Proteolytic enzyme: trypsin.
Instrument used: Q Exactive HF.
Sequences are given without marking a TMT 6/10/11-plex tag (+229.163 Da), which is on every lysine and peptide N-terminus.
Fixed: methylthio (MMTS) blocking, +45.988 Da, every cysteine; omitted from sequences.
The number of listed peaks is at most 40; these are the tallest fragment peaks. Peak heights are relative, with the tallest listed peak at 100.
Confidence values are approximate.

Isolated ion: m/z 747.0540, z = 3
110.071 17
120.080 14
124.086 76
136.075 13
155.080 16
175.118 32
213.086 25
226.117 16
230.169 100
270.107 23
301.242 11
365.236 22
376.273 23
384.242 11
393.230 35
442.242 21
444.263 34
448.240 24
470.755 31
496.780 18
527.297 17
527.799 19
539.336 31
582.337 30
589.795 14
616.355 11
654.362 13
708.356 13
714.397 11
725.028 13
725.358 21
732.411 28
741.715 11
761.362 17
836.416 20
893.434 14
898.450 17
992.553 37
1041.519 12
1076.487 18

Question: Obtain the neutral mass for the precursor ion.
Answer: 2238.140 Da, calculated as (m/z − 1.00728) × 3.

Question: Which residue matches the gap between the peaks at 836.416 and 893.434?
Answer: Subtraction gives 57.018, which matches the residue mass of glycine (G) (57.021).

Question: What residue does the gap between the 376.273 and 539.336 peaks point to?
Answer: The peaks are 163.063 apart, matching tyrosine (Y) with residue mass 163.063.

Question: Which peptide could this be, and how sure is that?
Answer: M(ox)APYQGPDAAPGALDYK, very high

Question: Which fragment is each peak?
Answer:
376.273 → y(1) +K
539.336 → y(2) +Y
654.362 → y(3) +D
992.553 → y(7)
496.780 → y(7)(2+)
448.240 → b(2) +M(ox)A
708.356 → b(4) +PY
836.416 → b(5) +Q
893.434 → b(6) +G
384.242 → b(2)-CH4SO
1041.519 → b(8)-CH4SO
226.117 → APG internal
270.107 → GPD internal
136.075 → imm(Y)
230.169 → whole tag

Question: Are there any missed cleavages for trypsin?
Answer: None were missed.

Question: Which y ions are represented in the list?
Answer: y1, y2, y3 and y7.